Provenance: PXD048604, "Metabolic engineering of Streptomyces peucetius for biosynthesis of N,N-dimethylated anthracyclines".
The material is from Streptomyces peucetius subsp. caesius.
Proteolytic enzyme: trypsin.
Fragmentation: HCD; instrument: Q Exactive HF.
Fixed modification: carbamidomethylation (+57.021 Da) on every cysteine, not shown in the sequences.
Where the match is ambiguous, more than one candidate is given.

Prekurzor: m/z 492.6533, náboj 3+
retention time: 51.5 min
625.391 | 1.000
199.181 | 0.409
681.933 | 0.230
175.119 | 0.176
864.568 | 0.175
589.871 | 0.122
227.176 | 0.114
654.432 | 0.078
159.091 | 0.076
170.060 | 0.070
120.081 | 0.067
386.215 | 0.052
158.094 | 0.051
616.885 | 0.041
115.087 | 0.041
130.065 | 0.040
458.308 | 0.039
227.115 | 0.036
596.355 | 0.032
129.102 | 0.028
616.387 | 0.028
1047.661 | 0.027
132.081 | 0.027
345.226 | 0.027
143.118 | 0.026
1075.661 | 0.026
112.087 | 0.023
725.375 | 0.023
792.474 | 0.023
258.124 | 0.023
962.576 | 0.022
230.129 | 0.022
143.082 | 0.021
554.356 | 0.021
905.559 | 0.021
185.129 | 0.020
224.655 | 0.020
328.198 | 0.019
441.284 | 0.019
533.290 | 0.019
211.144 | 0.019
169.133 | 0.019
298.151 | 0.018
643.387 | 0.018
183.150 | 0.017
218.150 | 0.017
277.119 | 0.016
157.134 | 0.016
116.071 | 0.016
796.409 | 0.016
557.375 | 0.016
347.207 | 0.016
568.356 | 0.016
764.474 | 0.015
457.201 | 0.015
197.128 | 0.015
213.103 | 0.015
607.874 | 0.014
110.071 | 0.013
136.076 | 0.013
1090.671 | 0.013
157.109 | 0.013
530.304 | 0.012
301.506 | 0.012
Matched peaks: y1 (175.119), y3 (345.226), y4 (458.308), y5 (557.375), y6 (654.432), y8 (864.568), y10^2 (554.356), y11^2 (589.871), y12^2 (625.391), y13^2 (681.933), b2 (227.176), y1-H2O (157.109), y1-NH3 (158.094), y3-NH3 (328.198), y4-NH3 (441.284), y10-NH3 (1090.671), y12-H2O^2 (616.387), y12-NH3^2 (616.885), a2 (199.181), internal AA-CO (115.087), internal AA (143.082), internal LA-CO (157.134), internal PV-CO (169.133), internal PL-CO (183.150), internal LA (185.129), internal PV (197.128), internal PL (211.144), internal AASR (386.215), imm(R-NH3) (112.087)
Candidate peptides:
1. LLAASRPLPVLGLR (almost certain, 99%)
PTMs: none; Molecular formula: C68H122N20O16; Calculated mass: 1474.9348 Da; Precursor error: +2.2 ppm; Cleavages seen: 10 of 13; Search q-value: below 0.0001; Protein: MurR/RpiR family transcriptional regulator (OGH68_14145, A0ABY6I693); Organism: Streptomyces peucetius